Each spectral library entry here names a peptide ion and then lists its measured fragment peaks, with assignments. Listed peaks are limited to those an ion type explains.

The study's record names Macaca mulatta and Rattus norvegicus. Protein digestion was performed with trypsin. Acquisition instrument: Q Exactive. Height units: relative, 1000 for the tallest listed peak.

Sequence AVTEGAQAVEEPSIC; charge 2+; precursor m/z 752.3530
827.430 | 336 <b9>
728.357 | 598 <b8>
710.348 | 293 <b8-H2O>
657.319 | 332 <b7>
529.260 | 269 <b6>
511.249 | 240 <b6-H2O>
419.195 | 1000 <y4>
298.175 | 277 <internal-PSI>
280.166 | 380 <internal-PSI-H2O>
254.149 | 294 <b3-H2O>
235.110 | 504 <y2>
171.113 | 393 <b2>
143.118 | 298 <a2>
Est. probability: 99%

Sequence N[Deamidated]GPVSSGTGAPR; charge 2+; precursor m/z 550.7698
831.425 | 121 <y9>
732.360 | 1000 <y8>
714.344 | 58 <y8-H2O>
645.328 | 303 <y7>
558.297 | 225 <y6>
464.745 | 114 <y10++>
455.739 | 38 <y10-H2O++>
400.231 | 60 <y4>
369.177 | 57 <b4>
341.181 | 150 <a4>
323.169 | 101 <y7++>
272.171 | 113 <y2>
270.107 | 123 <b3>
255.143 | 88 <y2-NH3>
252.097 | 129 <b3-H2O>
175.118 | 368 <y1>
Est. probability: 98%